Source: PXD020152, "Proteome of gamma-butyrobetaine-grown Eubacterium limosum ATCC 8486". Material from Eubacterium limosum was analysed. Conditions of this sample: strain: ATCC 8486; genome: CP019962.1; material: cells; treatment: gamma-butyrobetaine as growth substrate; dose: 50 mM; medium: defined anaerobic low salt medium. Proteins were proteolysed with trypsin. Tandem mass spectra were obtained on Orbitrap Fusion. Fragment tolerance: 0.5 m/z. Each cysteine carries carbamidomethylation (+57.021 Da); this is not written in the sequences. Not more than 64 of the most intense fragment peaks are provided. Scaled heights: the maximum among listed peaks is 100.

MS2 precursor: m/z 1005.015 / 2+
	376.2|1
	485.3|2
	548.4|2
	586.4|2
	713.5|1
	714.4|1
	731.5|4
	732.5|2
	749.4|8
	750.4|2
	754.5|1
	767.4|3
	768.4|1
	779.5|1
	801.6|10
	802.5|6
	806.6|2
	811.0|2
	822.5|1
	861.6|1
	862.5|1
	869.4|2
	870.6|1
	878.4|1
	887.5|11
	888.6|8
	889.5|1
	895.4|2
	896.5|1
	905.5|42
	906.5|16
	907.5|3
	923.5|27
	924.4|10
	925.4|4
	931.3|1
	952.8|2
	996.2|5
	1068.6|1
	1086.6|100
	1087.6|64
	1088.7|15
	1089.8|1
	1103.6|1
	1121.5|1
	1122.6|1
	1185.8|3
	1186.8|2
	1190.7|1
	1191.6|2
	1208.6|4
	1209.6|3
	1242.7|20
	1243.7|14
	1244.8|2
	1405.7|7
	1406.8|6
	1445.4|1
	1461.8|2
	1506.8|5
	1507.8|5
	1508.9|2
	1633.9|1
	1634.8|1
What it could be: {"SGSGTLTYGVPTSPGVTAGTAK": 0.90}
Formula: C86H141N23O32
Theoretical neutral mass: 2008.0113 Da
Share of listed intensity explained: 83%
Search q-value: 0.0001
Residues the ladder does not order: S1-L6, P11-T12, P14-V16, T17-A18, G19-K22
Matched peaks:
376.2 y4
548.4 y6
801.6 y9
888.6 y10
1086.6 y12
1185.8 y13
1242.7 y14
1405.7 y15
1506.8 y16
767.4 b8
923.5 b10
1208.6 b13
1633.9 b18
586.4 b7-H2O
749.4 b8-H2O
806.6 b9-H2O
905.5 b10-H2O
1191.6 b13-NH3
996.2 precursor-H2O++
750.4 b8-H2O M+1
768.4 b8 M+1
802.5 y9 M+1
889.5 y10 M+1
906.5 b10-H2O M+1
924.4 b10 M+1
1087.6 y12 M+1
1186.8 y13 M+1
1209.6 b13 M+1
1243.7 y14 M+1
1406.8 y15 M+1
1507.8 y16 M+1
1634.8 b18 M+1